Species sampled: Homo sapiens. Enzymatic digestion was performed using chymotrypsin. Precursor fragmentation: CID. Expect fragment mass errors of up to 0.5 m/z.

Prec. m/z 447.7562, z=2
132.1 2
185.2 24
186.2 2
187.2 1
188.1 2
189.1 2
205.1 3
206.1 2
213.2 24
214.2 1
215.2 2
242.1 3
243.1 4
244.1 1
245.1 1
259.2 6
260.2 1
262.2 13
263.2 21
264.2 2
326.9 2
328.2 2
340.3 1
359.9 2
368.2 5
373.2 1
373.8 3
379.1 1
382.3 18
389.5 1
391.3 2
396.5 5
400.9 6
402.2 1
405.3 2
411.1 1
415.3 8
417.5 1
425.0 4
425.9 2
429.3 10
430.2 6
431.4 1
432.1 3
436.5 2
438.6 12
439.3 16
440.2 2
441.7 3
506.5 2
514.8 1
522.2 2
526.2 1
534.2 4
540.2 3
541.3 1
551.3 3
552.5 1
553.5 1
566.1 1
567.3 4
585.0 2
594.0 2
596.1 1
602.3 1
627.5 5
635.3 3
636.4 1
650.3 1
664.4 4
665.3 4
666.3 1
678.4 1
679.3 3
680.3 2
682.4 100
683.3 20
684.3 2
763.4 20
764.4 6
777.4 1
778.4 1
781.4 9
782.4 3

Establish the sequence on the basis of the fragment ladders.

The precursor sits at m/z 447.7562 with charge 2+, so the neutral mass is 893.498 Da.

We read the y series from the C-terminus, starting from water plus a proton (19.018):
y 567.3: +548.3 = residues not identified by this step
y 682.4: +115.1 = D
y 781.4: +99.0 = V
The gap from the last y ion to the whole peptide (MH+) is 113.1, which corresponds to L/I

b series, N-terminal residue first, counted from a proton (1.007):
b2 213.2: +212.2 = possibly D + P, or L/I + V (order not shown)
b3 328.2: +115.0 = D
b 635.3: +307.1 = possibly C(+57.02) + F, or C(+57.02) + M(+15.99) (order not shown)
b 763.4: +128.1 = K/Q
Delta mass, final b ion to full peptide (MH+ minus water): 113.1 = L/I

Putting the steps together: LVD[307.1](K/Q)L. This is not a full sequence. L stands for leucine or isoleucine, which have the same mass.

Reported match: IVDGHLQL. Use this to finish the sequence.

307.1 Da is GHL, whose residues add up to 307.164.
Its calculated mass is 893.497 Da, and the precursor gives 893.498.

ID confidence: 99%
Peak identities: 185.2 (a2), 213.2 (b2), 242.1 (y2-H2O), 243.1 (y2-NH3), 328.2 (b3), 382.3 (b7++ or y7-H2O++), 438.6 (p-H2O++), 567.3 (y5), 635.3 (b6), 636.4 (b6 isotope), 664.4 (y6-H2O), 665.3 (y6-NH3), 666.3 (y6-NH3 isotope), 682.4 (y6), 683.3 (y6 isotope), 763.4 (b7), 781.4 (y7), 782.4 (y7 isotope)